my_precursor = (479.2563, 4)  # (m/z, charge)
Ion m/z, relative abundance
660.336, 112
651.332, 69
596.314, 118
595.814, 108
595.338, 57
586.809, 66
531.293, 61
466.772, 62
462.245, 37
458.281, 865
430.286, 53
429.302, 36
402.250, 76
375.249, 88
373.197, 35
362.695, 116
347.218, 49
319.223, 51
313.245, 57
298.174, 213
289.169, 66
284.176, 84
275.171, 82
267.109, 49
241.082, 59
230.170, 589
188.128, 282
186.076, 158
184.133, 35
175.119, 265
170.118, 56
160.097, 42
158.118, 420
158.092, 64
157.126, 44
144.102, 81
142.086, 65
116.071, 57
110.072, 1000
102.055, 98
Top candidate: (+229.16)-K(+100.02)HEEEEAK(+229.16)AER (0.90)
Explained intensity: 70% | Bond coverage: 7 of 10 | Protein: Proteasome subunit alpha type-4 (Psma4, Q9R1P0) | Protein positions: 239-249 | Taxon: Mus musculus | Precursor neutral mass: 1912.996 Da | Residues whose order the peaks leave open: A7-E10
Marked peaks: E immonium = 102.055, H immonium = 110.072, y(1)-NH3 = 158.092, y(1) = 175.119, cleaved tag = 230.170, internal HE = 267.109, b(2)-H2O++ = 289.169, b(2)++ = 298.174, b(3)++ = 362.695, y(5)++ = 402.250, internal AK(+229.16) = 429.302, a(1) = 430.286, b(1) = 458.281, y(6)++ = 466.772, y(7)++ = 531.293, y(8)-H2O++ = 586.809, b(2) = 595.338, y(8)++ = 595.814, y(8)++ iso1 = 596.314, y(9)-H2O++ = 651.332, y(9)++ = 660.336

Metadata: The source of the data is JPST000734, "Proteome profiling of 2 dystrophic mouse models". The sample material stems from Mus musculus. Sample details: strain: C57BL/6 background; material: tibialis anterior muscle; health: mixed: healthy and Duchenne muscular dystrophy models; time: 80 weeks of age; multiplexed genotypes: wild type, mdx, mdx52 (3 mice each); fraction: IEF fraction 47. Protein digestion was performed with trypsin. Instrument: Q Exactive (fragmentation by HCD).